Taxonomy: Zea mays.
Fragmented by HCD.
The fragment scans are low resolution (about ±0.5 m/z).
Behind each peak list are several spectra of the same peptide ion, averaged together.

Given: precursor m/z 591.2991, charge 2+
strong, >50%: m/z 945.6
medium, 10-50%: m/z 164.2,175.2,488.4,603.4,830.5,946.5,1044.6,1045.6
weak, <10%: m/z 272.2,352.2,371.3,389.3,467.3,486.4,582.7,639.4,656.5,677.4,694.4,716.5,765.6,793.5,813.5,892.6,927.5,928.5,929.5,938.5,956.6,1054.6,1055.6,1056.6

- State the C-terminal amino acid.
  Arginine [R].

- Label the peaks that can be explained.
  175.2 (y1), 389.3 (y3), 488.4 (y4), 603.4 (y5), 716.5 (y6), 830.5 (y7), 945.6 (y8), 1044.6 (y9), 352.2 (b3), 694.4 (b6), 793.5 (b7), 892.6 (b8), 371.3 (y3-H2O), 813.5 (y7-NH3), 927.5 (y8-H2O), 928.5 (y8-NH3), 929.5 (y8-NH3 isotope), 946.5 (y8 isotope), 1045.6 (y9 isotope)

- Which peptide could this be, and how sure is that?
  HVDNLDVVDR (prob. 99%)

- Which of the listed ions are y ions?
  y1, y3, y4, y5, y6, y7, y8 and y9.

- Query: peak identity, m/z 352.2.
  The annotation at m/z 352.2 is b3, which stands for the first 3 residues (HVD), charge 1+.

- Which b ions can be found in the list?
  b3, b6, b7 and b8.